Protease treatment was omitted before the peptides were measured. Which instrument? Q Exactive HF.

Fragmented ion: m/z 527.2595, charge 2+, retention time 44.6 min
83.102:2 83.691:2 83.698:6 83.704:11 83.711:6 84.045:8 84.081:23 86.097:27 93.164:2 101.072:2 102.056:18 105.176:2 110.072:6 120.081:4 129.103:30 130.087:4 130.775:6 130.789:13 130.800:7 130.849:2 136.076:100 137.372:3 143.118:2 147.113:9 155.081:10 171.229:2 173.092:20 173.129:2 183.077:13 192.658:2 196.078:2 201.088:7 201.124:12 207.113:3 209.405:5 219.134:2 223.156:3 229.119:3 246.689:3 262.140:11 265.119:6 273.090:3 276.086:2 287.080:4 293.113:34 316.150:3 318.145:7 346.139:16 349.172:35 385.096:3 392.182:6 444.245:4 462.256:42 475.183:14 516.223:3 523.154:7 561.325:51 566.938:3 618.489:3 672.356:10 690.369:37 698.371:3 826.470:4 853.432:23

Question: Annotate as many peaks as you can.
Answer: 84.045 -> imm E-18, 84.081 -> imm K-17, 86.097 -> imm L/I, 102.056 -> a1, 129.103 -> y1-18, 130.087 -> y1-17, 136.076 -> imm Y, 147.113 -> y1, 173.092 -> a2, 173.129 -> int. LS-28, 183.077 -> b2-18, 201.088 -> b2, 201.124 -> int. LS, 229.119 -> int. EV, 262.140 -> y2, 265.119 -> int. YE-28, 293.113 -> int. YE, 316.150 -> int. LSD, 346.139 -> b3-18, 349.172 -> y3, 392.182 -> int. YEV, 444.245 -> y4-18, 462.256 -> y4, 475.183 -> b4-18, 561.325 -> y5, 672.356 -> y6-18, 690.369 -> y6, 853.432 -> y7

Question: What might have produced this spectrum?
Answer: EAYEVLSDK (confidence 99%)

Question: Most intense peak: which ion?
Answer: Peak m/z 136.076 -> imm Y: the immonium ion of tyrosine.